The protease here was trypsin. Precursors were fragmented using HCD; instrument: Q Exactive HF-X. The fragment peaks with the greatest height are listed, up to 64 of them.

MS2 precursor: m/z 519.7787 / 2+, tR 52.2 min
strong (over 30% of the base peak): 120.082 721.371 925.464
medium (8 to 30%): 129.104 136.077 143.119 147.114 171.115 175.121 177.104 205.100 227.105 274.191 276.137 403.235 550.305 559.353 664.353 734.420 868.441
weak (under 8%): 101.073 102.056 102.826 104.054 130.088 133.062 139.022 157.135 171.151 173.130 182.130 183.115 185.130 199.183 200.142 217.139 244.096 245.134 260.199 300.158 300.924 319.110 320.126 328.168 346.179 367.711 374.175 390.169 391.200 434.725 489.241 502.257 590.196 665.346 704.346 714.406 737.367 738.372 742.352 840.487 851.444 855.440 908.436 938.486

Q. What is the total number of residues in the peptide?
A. Length: 9 residues.

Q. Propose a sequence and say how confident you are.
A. IGFGNFEVR
ID confidence: high, 99%
Competing matches: none

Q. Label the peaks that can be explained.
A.
- y1, 175.121
- y2, 274.191
- y3, 403.235
- y4, 550.305
- y5, 664.353
- y6, 721.371
- y7, 868.441
- y7^2, 434.725
- y8, 925.464
- b2, 171.115
- y6-NH3, 704.346
- y8-NH3, 908.436
- a2, 143.119
- int(GF-CO), 177.104
- int(GF), 205.100
- E immonium, 102.056
- F immonium, 120.082

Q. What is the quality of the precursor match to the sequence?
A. Using the theoretical m/z of 519.7720, one obtains an error of +12.9 ppm.

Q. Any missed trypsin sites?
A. There are none.

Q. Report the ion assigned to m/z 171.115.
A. m/z: 171.115 | Ion: b2 | Description: the first 2 residues (IG), charge 1+